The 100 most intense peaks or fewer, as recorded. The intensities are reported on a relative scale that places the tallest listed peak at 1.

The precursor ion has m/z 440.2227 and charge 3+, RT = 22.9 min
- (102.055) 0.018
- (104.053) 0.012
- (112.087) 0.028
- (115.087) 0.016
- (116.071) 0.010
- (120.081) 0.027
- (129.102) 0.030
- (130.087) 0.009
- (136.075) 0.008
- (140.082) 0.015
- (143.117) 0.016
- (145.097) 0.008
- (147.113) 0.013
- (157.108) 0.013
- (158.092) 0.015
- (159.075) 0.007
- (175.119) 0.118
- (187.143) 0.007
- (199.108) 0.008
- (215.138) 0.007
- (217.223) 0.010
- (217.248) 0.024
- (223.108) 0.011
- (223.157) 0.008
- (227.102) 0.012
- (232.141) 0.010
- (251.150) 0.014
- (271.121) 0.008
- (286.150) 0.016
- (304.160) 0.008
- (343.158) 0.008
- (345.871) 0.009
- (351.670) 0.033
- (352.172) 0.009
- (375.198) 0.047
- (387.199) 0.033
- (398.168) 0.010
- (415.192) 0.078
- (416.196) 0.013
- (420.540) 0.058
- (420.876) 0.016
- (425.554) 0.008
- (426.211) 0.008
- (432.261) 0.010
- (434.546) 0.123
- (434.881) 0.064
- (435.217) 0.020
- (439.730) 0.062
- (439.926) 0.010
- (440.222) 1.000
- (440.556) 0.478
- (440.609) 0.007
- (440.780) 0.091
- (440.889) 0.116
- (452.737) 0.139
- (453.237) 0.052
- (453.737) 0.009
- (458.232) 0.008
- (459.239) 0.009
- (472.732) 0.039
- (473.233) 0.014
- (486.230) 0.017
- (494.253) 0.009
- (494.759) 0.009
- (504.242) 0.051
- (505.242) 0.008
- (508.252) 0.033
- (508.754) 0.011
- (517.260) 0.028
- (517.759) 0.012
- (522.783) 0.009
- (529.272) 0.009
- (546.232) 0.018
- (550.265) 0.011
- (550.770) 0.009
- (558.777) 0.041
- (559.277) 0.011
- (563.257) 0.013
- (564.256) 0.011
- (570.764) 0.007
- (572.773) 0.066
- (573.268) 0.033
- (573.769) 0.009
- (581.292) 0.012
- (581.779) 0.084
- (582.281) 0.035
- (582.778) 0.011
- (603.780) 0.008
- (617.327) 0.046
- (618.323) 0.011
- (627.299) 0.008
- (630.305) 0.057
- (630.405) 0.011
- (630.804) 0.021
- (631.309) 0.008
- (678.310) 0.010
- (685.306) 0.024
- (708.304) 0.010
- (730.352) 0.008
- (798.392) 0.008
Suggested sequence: REEMRLEAER
Confidence in the match: confident
Modifications: none; Molecular formula: C52H91N19O19S; Calculated monoisotopic mass: 1317.6459 Da; Bond coverage: 9 of 9; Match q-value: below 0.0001; Species: Mus musculus; Measured neutral mass: 1317.646 Da; Residues the ladder does not order: none
Interpreted peaks:
* 102.055 = immonium E
* 104.053 = immonium M
* 112.087 = immonium R-NH3
* 157.108 = y1-H2O
* 158.092 = y1-NH3
* 175.119 = y1
* 286.150 = b2
* 304.160 = y2
* 343.158 = b5-NH3++
* 351.670 = b5++
* 352.172 = b5++ isotope
* 375.198 = y3
* 387.199 = a3
* 398.168 = b3-NH3
* 415.192 = b3
* 416.196 = b3 isotope
* 434.546 = parent-NH3+++
* 434.881 = parent-NH3+++ isotope
* 435.217 = parent-NH3+++ 2nd isotope
* 440.222 = parent+++
* 440.556 = parent+++ isotope
* 440.889 = parent+++ 2nd isotope
* 452.737 = y7++
* 453.237 = y7++ isotope
* 453.737 = y7++ 2nd isotope
* 472.732 = b7++
* 473.233 = b7++ isotope
* 486.230 = y4-H2O
* 504.242 = y4
* 505.242 = y4 isotope
* 508.252 = b8++
* 508.754 = b8++ isotope
* 517.260 = y8++
* 517.759 = y8++ isotope
* 546.232 = b4
* 572.773 = b9++
* 581.779 = y9++
* 582.281 = y9++ isotope
* 582.778 = y9++ 2nd isotope
* 617.327 = y5
* 685.306 = b5-NH3
* 798.392 = b6-NH3

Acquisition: Sample origin: Mus musculus. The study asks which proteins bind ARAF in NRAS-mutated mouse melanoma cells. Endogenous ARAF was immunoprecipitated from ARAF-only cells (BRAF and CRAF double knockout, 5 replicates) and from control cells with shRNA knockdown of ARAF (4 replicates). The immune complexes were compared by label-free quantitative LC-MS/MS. Sample conditions: strain: NRAS-mutated mouse melanoma cells; material: cultured melanoma cells; medium: HAM F-12 with 10% fetal bovine serum; extract: anti-ARAF immunoprecipitation, on-bead tryptic digest. Proteolysis: trypsin. Instrument used: Q Exactive HF-X. Fragmentation used: HCD.